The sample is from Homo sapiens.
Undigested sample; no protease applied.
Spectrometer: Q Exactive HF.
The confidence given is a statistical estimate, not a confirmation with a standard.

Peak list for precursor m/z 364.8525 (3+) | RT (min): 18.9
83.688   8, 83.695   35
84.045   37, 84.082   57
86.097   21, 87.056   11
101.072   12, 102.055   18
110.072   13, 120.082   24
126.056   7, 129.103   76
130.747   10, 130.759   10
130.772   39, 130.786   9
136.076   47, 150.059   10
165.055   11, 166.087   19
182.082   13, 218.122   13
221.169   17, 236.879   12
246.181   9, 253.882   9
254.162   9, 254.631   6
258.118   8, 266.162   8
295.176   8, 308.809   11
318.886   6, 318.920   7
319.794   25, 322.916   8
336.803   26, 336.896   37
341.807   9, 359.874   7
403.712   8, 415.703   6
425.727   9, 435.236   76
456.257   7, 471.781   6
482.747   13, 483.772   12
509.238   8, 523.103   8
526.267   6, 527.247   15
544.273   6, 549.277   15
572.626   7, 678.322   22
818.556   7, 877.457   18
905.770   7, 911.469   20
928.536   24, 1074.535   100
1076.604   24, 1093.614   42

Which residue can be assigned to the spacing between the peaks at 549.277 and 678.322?
Observed 129.045, residue mass 129.043, matched to glutamate (E).

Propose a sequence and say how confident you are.
QSAKENPRY
Conf.: 99%
Close rivals: none

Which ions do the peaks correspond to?
84.045 is imm(E-H2O); 84.082 is imm(K-NH3); 87.056 is imm(N); 101.072 is a(1); 102.055 is imm(E); 136.076 is imm(Y); 182.082 is y(1); 218.122 is y(3)++; 403.712 is y(6)++; 435.236 is y(3); 482.747 is y(8)++; 526.267 is b(5)-H2O; 527.247 is b(5)-NH3; 544.273 is b(5); 549.277 is y(4); 678.322 is y(5); 877.457 is y(7); 911.469 is b(8)

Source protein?
Partitioning defective 3 homolog (PARD3, Q8TEW0), residues 1251 to 1259.

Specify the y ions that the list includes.
y1, y3, y4, y5, y6, y7 and y8.